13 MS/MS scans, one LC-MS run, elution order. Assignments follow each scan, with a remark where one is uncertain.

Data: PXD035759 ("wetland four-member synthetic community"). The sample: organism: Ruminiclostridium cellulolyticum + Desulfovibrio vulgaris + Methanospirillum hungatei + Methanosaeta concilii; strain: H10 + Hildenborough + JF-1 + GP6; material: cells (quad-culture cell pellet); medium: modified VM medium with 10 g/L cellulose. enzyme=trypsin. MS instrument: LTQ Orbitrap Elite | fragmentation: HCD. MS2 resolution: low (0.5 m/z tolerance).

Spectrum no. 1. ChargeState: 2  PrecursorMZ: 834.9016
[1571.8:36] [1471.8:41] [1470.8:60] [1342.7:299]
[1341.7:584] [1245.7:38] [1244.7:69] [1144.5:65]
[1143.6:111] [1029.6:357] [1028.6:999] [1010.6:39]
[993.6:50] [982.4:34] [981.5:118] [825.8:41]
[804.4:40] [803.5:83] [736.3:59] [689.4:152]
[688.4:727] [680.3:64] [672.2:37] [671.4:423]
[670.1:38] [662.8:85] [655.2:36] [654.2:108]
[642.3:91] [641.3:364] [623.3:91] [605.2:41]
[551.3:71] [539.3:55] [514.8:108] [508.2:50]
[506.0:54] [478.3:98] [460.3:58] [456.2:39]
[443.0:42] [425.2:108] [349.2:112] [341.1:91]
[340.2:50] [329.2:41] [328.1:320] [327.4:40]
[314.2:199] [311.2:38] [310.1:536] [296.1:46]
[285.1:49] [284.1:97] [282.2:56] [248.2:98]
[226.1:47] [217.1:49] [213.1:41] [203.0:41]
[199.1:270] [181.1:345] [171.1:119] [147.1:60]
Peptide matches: {"PTEPTDPQDPIETTK": "99%"}
Monoisotopic mass: 1667.7890 Da
Precursor mass error: -0.2 ppm
Organism: Ruminiclostridium cellulolyticum
Observed mass: 1667.789 Da
Peptide ends: one end was not made by the enzyme
Peak annotations: 1028.6 [y9]; 688.4 [y6]; 1341.7 [y12]; 310.1 [b3-H2O]; 671.4 [y12²⁺ or y6-NH3]; 641.3 [b6]; 1029.6 [y9+i]; 181.1 [b2-H2O]; 328.1 [b3]; 1342.7 [y12+i]; 199.1 [b2]; 689.4 [y6+i]; 171.1 [a2]; 981.5 [b9]; 349.2 [y3]; 1143.6 [y10]; 514.8 [y9²⁺]; 425.2 [b4]; 248.2 [y2]; 478.3 [y4]; 623.3 [b6-H2O]; 642.3 [b6+i]; 662.8 [y12-H2O²⁺ or y12-NH3²⁺]; 803.5 [y7]; 1244.7 [y11]; 1144.5 [y10+i]; 147.1 [y1]; 1470.8 [y13]; 460.3 [y4-H2O]; 508.2 [b5-H2O]; 1471.8 [y13+i]; 804.4 [y7+i]; 1010.6 [y9-H2O]; 1245.7 [y11+i]; 1571.8 [y14]; 982.4 [b9+i]

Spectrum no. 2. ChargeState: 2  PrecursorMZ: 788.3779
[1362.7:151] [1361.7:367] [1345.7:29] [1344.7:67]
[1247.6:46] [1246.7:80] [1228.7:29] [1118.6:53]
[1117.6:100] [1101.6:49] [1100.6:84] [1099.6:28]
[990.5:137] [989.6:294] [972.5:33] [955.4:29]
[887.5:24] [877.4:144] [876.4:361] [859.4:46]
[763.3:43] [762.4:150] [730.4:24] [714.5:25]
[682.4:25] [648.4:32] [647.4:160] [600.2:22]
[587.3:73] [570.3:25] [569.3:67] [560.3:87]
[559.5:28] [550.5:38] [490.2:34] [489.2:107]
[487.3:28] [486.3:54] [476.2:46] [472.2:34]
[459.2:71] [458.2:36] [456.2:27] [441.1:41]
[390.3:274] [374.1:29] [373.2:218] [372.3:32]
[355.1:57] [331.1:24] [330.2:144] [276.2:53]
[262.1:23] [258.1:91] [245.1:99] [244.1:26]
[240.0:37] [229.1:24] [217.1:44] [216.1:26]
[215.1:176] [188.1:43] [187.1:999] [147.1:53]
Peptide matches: {"TIN(+0.98)EQLNDSAVNEK": "99%"}
Monoisotopic mass: 1574.7424 Da
Precursor mass error: -0.7 ppm
Organism: Ruminiclostridium cellulolyticum
Observed mass: 1574.741 Da
Peak annotations: 187.1 [a2]; 1361.7 [y12]; 876.4 [y8]; 989.6 [y9]; 390.3 [y3]; 373.2 [y3-NH3]; 215.1 [b2]; 647.4 [y6]; 1362.7 [y12+i]; 762.4 [y7]; 330.2 [b3]; 877.4 [y8+i]; 990.5 [y9+i]; 489.2 [y4]; 1117.6 [y10]; 560.3 [y5]; 1100.6 [y10-NH3]; 1246.7 [y11]; 587.3 [b5]; 459.2 [b4]; 569.3 [b5-H2O]; 1344.7 [y12-NH3]; 276.2 [y2]; 1118.6 [y10+i]; 147.1 [y1]; 1101.6 [y10-NH3+i]; 1247.6 [y11+i]; 859.4 [y8-NH3]; 763.3 [y7+i]; 441.1 [b4-H2O]; 490.2 [y4+i]; 472.2 [y4-NH3]; 972.5 [y9-NH3]; 648.4 [y6+i]; 372.3 [y3-H2O]; 374.1 [y3-NH3+i]; 1345.7 [y12-NH3+i]; 1228.7 [y11-H2O]; 1099.6 [y10-H2O]; 682.4 [b6-H2O]

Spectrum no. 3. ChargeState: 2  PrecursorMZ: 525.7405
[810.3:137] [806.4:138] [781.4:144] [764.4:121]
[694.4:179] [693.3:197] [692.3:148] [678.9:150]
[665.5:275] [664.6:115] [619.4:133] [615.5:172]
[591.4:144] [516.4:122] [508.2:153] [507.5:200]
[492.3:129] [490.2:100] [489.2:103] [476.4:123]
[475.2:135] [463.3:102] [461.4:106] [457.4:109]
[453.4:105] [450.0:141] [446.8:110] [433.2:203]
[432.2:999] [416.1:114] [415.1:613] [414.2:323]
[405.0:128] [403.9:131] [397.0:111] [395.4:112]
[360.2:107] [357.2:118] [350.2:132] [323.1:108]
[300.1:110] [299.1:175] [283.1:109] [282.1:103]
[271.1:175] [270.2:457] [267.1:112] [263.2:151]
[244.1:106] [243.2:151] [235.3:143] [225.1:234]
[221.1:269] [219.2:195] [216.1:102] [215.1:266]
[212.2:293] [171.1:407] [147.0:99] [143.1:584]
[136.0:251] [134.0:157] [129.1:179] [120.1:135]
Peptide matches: {"GIVYGEPNSD": "99%"}
Monoisotopic mass: 1049.4666 Da
Precursor mass error: -0.1 ppm
Organism: Ruminiclostridium cellulolyticum
Observed mass: 1049.466 Da
Peptide ends: one end was not made by the enzyme
Peak annotations: 432.2 [y4]; 415.1 [y4-NH3 or b4-H2O]; 143.1 [a2]; 270.2 [b3]; 171.1 [b2]; 414.2 [y4-H2O]; 221.1 [y2]; 136.0 [Y immonium]; 433.2 [b4]; 134.0 [y1]; 781.4 [y7]; 619.4 [b6]

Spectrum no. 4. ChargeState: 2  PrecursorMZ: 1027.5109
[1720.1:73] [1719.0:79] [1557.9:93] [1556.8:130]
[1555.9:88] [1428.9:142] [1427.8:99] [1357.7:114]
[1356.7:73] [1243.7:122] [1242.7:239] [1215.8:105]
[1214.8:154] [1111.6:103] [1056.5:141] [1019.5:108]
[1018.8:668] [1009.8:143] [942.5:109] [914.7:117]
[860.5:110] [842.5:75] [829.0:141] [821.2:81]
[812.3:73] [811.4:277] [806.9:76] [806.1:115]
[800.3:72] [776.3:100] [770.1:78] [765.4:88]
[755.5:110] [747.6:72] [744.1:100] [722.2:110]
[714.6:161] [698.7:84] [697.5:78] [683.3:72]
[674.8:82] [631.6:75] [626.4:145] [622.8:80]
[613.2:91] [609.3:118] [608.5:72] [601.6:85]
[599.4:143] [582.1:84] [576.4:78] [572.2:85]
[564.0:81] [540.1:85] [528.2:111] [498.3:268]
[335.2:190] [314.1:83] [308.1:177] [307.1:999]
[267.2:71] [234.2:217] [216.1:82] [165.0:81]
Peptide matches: {"MANLRENINSVNAQYTSK picked at isotope +1": "99%"}
Monoisotopic mass: 2052.0058 Da
Organism: Ruminiclostridium cellulolyticum
Observed mass: 2053.007 Da (M+1 peak)
Peak annotations: 811.4 [y7 or b7-H2O]; 498.3 [y4]; 1242.7 [b11]; 234.2 [y2]; 335.2 [y3]; 714.6 [b13²⁺]; 626.4 [y5]; 1056.5 [b9]; 1243.7 [b11+i]; 609.3 [y5-NH3]; 942.5 [b8]; 1111.6 [y10]; 1427.8 [b13]; 1555.9 [b14]; 216.1 [y2-H2O]; 1356.7 [b12]; 608.5 [y5-H2O]

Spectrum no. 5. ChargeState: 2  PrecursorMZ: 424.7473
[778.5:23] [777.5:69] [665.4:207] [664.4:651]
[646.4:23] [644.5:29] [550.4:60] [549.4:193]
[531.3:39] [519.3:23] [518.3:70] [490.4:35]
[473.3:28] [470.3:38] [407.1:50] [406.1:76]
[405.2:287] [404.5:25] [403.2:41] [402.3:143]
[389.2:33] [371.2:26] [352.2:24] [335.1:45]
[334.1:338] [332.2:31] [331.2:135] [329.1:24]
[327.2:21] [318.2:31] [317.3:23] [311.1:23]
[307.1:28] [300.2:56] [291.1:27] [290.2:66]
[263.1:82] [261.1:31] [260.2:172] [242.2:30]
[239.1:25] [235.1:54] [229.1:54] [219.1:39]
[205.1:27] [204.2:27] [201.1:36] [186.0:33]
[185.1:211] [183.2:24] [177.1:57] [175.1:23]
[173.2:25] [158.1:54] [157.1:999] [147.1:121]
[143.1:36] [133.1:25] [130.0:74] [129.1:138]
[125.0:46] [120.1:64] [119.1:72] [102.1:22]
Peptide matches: {"ALDFAALK": "99%"}
Monoisotopic mass: 847.4804 Da
Precursor mass error: -0.4 ppm
Observed mass: 847.480 Da
Peptide ends: one end was not made by the enzyme
Peak annotations: 157.1 [a2]; 664.4 [y6]; 185.1 [b2]; 665.4 [y6+i]; 549.4 [y5]; 260.2 [y2]; 402.3 [y4]; 129.1 [y1-H2O]; 331.2 [y3]; 147.1 [y1]; 518.3 [b5]; 777.5 [y7]; 550.4 [y5+i]; 300.2 [b3]; 403.2 [y4+i]; 242.2 [y2-H2O]; 519.3 [b5+i]; 778.5 [y7+i]; 646.4 [y6-H2O]

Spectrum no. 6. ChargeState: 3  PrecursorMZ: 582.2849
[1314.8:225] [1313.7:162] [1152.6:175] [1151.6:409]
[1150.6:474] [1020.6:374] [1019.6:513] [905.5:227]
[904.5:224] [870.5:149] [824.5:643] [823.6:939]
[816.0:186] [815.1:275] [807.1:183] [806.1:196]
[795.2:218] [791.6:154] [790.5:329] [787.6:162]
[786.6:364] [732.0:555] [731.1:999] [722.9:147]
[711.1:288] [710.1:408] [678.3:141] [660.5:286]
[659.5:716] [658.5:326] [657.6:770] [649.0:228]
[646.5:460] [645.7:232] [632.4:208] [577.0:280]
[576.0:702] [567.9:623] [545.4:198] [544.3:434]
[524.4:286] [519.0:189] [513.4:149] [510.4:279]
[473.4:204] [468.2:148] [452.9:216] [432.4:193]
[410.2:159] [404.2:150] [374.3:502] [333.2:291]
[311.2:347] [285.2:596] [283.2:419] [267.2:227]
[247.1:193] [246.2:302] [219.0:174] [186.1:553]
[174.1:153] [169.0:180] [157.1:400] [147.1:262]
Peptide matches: {"VGQFYMDNMDAVKVK": "99%"}
Monoisotopic mass: 1743.8324 Da
Precursor mass error: +0.3 ppm
Organism: Ruminiclostridium cellulolyticum
Observed mass: 1743.833 Da
Peptide ends: one end was not made by the enzyme
Peak annotations: 731.1 [y12²⁺]; 823.6 [y14²⁺]; 657.6 [y11²⁺]; 659.5 [y6]; 576.0 [y10²⁺]; 285.2 [b3]; 1019.6 [y9]; 374.3 [y3]; 1150.6 [y10]; 544.3 [y5]; 1151.6 [y10+i]; 157.1 [b2]; 1020.6 [y9+i]; 790.5 [y7]; 246.2 [y2]; 660.5 [y6+i]; 510.4 [y9²⁺]; 147.1 [y1]; 267.2 [b3-H2O]; 904.5 [y8]; 795.2 [y13²⁺]; 452.9 [y8²⁺]; 473.4 [y4]; 545.4 [y5+i]; 432.4 [b4]; 1313.7 [y11]; 791.6 [y7+i]; 404.2 [a4]

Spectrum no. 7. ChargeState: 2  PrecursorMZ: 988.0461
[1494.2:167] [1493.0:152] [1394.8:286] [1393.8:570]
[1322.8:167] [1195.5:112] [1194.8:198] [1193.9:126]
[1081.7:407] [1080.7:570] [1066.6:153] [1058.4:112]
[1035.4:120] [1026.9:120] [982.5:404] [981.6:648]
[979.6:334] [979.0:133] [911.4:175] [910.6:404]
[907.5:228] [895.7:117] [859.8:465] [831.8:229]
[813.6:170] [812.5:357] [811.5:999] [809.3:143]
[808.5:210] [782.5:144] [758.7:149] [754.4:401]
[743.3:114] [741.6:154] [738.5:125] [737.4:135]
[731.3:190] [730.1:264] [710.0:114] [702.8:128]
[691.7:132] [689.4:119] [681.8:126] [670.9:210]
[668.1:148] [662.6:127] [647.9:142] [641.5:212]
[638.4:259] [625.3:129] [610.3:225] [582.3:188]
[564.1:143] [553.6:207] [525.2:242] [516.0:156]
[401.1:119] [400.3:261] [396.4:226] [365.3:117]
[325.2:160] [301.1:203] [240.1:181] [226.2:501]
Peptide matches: {"EKPQVAEIVAVGPGTVVD(-18.01)GK": "85%"}
Monoisotopic mass: 1974.0786 Da
Precursor mass error: -0.5 ppm
Organism: Ruminiclostridium cellulolyticum
Observed mass: 1974.078 Da
Peak annotations: 811.5 [y9]; 981.6 [y11]; 1393.8 [y15]; 1080.7 [y12]; 859.8 [y18²⁺]; 1081.7 [y12+i]; 910.6 [y10]; 982.5 [y11+i]; 754.4 [y8]; 812.5 [y9+i]; 1394.8 [y15+i]; 400.3 [y4]; 301.1 [y3]; 582.3 [b5]; 240.1 [b2-H2O]; 911.4 [y10+i]; 1322.8 [y14]; 1493.0 [y16]; 782.5 [b7]; 737.4 [y8-NH3]; 979.0 [p-H2O²⁺]; 625.3 [a6]; 1193.9 [y13]; 895.7 [b8]

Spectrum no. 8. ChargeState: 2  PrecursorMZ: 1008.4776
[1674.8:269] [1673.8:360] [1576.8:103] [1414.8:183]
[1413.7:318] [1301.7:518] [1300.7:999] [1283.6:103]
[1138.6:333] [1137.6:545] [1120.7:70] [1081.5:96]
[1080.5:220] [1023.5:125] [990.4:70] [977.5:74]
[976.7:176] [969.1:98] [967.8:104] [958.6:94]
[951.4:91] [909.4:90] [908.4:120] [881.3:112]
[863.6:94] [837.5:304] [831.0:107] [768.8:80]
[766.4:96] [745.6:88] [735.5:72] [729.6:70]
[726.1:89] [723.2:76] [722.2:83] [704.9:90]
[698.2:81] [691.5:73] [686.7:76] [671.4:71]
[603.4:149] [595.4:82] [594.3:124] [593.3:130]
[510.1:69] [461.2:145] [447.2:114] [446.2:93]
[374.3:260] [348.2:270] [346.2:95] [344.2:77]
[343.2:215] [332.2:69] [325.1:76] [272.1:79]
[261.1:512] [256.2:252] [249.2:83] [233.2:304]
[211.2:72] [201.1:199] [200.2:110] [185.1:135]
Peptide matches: {"AAISPYIYGGNWEFN(+0.98)NAK": "65%", "AAISPYIYGGN(+0.98)WEFNNAK": "25%"}
Organism: Ruminiclostridium cellulolyticum
Observed mass: 2014.941 Da
Peak annotations, taking the likeliest candidate: 1300.7 [y11]; 1137.6 [y10]; 1301.7 [y11+i]; 1673.8 [y14]; 1138.6 [y10+i]; 1413.7 [y12]; 837.5 [y14²⁺]; 1674.8 [y14+i]; 256.2 [b3]; 1080.5 [y9]; 343.2 [b4]; 201.1 [y2-NH3]; 1414.8 [y12+i]; 603.4 [b6]; 1023.5 [y8]; 594.3 [y5]; 447.2 [y4]; 881.3 [y15²⁺]; 200.2 [y2-H2O]; 1283.6 [y11-NH3]; 1576.8 [y13]; 1081.5 [y9+i]; 909.4 [y7]; 325.1 [b4-H2O]; 332.2 [y3]

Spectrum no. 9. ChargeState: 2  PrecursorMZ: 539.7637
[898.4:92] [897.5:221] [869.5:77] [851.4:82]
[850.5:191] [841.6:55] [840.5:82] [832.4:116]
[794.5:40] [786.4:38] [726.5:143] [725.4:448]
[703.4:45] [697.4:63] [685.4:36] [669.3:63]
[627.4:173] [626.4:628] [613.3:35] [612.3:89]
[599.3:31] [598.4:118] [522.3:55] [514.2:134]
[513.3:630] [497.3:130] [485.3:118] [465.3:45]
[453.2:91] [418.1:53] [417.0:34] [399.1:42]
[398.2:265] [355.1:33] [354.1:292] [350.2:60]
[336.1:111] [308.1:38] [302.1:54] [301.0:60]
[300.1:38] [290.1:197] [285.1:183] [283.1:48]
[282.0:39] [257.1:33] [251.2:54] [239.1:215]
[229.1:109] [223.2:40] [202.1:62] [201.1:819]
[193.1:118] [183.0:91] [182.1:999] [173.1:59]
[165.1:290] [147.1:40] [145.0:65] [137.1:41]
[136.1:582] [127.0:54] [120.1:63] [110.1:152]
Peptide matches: {"DIFHIVDGY": "99%"}
Monoisotopic mass: 1077.5131 Da
Precursor mass error: -0.2 ppm
Organism: Ruminiclostridium cellulolyticum
Observed mass: 1077.513 Da
Peptide ends: one end was not made by the enzyme
Peak annotations: 182.1 [y1]; 201.1 [a2]; 513.3 [b4]; 626.4 [b5]; 136.1 [Y immonium]; 725.4 [b6]; 354.1 [y3]; 165.1 [y1-NH3]; 897.5 [b8]; 239.1 [y2]; 850.5 [y7]; 627.4 [b5+i]; 110.1 [H immonium]; 726.5 [b6+i]; 514.2 [b4+i]; 598.4 [a5]; 485.3 [a4]; 832.4 [y7-H2O]; 336.1 [y3-H2O]; 229.1 [b2]; 898.4 [b8+i]; 453.2 [y4]; 840.5 [b7]; 851.4 [y7+i]; 869.5 [a8]; 697.4 [a6]; 120.1 [F immonium]; 841.6 [b7+i]; 703.4 [y6]; 685.4 [y6-H2O]; 355.1 [y3+i]

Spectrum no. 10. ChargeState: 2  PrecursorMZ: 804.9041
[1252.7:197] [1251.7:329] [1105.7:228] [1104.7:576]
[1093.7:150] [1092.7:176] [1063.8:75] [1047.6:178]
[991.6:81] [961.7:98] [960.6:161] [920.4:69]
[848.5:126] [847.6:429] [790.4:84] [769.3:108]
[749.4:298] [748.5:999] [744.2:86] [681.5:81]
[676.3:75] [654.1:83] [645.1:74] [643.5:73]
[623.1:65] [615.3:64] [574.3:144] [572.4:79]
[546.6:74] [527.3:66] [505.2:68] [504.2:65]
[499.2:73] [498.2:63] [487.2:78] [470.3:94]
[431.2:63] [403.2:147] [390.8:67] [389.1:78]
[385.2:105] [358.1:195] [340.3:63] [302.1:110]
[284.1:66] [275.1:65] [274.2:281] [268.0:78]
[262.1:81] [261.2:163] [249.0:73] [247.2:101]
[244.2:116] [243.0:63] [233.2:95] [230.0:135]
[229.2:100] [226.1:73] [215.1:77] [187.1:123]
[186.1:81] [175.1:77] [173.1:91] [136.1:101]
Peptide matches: {"N(+0.98)GGQFGSLVPTFEVR": "98%"}
Monoisotopic mass: 1607.7944 Da
Precursor mass error: -0.4 ppm
Organism: Ruminiclostridium cellulolyticum
Observed mass: 1607.794 Da
Peak annotations: 748.5 [y6]; 1104.7 [y10]; 847.6 [y7]; 1251.7 [y11]; 749.4 [y6+i]; 274.2 [y2]; 1105.7 [y10+i]; 1252.7 [y11+i]; 358.1 [b4]; 1047.6 [y9]; 960.6 [y8]; 403.2 [y3]; 230.0 [b3]; 848.5 [y7+i]; 385.2 [y3-H2O]; 961.7 [y8+i]; 173.1 [b2]; 681.5 [y12-H2O²⁺]; 487.2 [b5-H2O]; 175.1 [y1]; 505.2 [b5]; 340.3 [b4-H2O]

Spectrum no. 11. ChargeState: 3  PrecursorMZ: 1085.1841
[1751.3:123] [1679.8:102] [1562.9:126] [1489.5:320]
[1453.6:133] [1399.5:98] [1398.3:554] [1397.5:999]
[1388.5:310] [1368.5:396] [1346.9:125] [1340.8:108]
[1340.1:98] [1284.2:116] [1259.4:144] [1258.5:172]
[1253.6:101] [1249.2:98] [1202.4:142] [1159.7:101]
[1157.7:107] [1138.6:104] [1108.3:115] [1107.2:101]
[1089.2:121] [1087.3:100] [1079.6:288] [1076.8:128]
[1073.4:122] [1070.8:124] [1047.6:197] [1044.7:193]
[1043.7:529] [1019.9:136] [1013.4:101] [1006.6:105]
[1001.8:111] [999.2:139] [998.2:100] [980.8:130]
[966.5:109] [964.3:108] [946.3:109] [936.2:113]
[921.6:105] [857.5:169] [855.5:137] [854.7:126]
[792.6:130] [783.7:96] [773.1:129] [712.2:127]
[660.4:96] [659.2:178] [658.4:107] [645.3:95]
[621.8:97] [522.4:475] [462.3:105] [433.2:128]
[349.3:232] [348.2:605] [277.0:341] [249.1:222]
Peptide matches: {"IYAIGGYNSTGYLNSVEEYDPATDKWTPK picked at isotope +1": "70%", "IYAIGGYNSTGYLN(+0.98)SVEEYDPATDKWTPK": "10%", "IYAIGGYN(+0.98)STGYLNSVEEYDPATDKWTPK": "10%"}
Organism: Ruminiclostridium cellulolyticum
Observed mass: 3252.530 Da (M+1 peak)
Peak annotations, taking the likeliest candidate: 348.2 [b3]; 1043.7 [y9]; 522.4 [y9²⁺]; 1368.5 [y24²⁺]; 277.0 [b2]; 1079.6 [b11-H2O]; 249.1 [a2]; 1044.7 [y9+i]; 659.2 [y5]; 1258.5 [y22²⁺]; 857.5 [y7-H2O]; 1453.6 [y26²⁺]; 433.2 [a4]; 946.3 [y8]; 966.5 [b18²⁺]; 1157.7 [y20²⁺]; 1107.2 [y19²⁺]; 1340.1 [y23²⁺]; 1249.2 [y22-H2O²⁺]; 660.4 [y5+i]

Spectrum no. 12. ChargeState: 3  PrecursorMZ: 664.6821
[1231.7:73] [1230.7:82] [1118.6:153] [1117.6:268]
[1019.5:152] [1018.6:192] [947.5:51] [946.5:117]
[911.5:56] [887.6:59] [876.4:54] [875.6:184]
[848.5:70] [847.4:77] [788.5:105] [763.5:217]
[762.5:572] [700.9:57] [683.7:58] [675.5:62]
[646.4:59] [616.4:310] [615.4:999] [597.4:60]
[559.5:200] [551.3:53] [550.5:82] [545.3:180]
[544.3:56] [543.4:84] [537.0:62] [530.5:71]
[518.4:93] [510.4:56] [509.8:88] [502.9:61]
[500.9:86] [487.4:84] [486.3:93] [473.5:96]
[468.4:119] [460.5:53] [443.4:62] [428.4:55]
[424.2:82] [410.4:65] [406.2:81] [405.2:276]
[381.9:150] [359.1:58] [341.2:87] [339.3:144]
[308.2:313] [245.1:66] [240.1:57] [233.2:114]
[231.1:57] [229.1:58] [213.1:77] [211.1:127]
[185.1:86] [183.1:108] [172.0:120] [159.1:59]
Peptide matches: {"GNPN(+0.98)KYITEVLFPIKEE": "90%", "GN(+0.98)PNKYITEVLFPIKEE": "5%"}
Monoisotopic mass: 1991.0252 Da
Precursor mass error: -0.3 ppm
Organism: Ruminiclostridium cellulolyticum
Observed mass: 1991.024 Da
Peak annotations, taking the likeliest candidate: 615.4 [y5]; 762.5 [y6]; 308.2 [y5²⁺]; 616.4 [y5+i]; 405.2 [y3]; 1117.6 [b10]; 763.5 [y6+i]; 559.5 [b10²⁺]; 1018.6 [b9]; 875.6 [y7]; 1118.6 [b10+i]; 1019.5 [b9+i]; 381.9 [y6²⁺]; 172.0 [b2]; 788.5 [b7]; 518.4 [y4]; 509.8 [b9²⁺]; 500.9 [b9-H2O²⁺]; 543.4 [y9-H2O²⁺]; 550.5 [b10-H2O²⁺]; 1230.7 [b11]; 406.2 [y3+i]; 1231.7 [b11+i]; 675.5 [b6]; 597.4 [y5-H2O]; 876.4 [y7+i]

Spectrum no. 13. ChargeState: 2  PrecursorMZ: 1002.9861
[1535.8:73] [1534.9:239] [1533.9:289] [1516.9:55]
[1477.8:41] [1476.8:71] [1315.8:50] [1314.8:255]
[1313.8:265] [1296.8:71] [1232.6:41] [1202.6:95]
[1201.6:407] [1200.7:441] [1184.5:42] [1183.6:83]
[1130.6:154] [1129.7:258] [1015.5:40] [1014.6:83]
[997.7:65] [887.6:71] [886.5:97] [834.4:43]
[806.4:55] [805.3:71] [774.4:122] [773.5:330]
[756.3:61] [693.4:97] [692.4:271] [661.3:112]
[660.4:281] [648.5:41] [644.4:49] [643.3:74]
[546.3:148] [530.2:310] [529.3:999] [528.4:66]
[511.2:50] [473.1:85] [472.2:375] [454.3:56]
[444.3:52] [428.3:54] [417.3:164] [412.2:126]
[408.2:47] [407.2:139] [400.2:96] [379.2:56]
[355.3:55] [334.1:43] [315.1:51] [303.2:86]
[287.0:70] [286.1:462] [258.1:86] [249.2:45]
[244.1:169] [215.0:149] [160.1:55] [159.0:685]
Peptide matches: {"(+27.99)-DAAWGYIADQILNENGVK": "90%"}
Monoisotopic mass: 2003.9589 Da
Precursor mass error: -0.6 ppm
Organism: Ruminiclostridium cellulolyticum
Observed mass: 2003.958 Da
Peak annotations: 529.3 [b5]; 159.0 [W immonium]; 286.1 [b3]; 1200.7 [y11]; 1201.6 [y11+i]; 472.2 [b4]; 773.5 [y7]; 530.2 [b5+i]; 1533.9 [y14]; 660.4 [y6]; 692.4 [b6]; 1313.8 [y12]; 1129.7 [y10]; 1314.8 [y12+i]; 1534.9 [y14+i]; 417.3 [y4]; 1130.6 [y10+i]; 215.0 [b2]; 546.3 [y5]; 774.4 [y7+i]; 661.3 [y6+i]; 693.4 [b6+i]; 886.5 [y8]; 400.2 [y4-NH3]; 258.1 [a3]; 303.2 [y3]; 473.1 [b4+i]; 1014.6 [y9]; 1183.6 [y11-NH3]; 643.3 [y6-NH3]; 1296.8 [y12-NH3]; 805.3 [b7]; 887.6 [y8+i]; 1476.8 [y13]; 528.4 [y5-H2O]; 997.7 [y9-NH3]; 454.3 [b4-H2O]; 1516.9 [y14-NH3]; 444.3 [a4]; 511.2 [b5-H2O]; 1184.5 [y11-NH3+i]; 648.5 [y12-H2O²⁺]; 1232.6 [b11]; 1477.8 [y13+i]; 1015.5 [y9+i]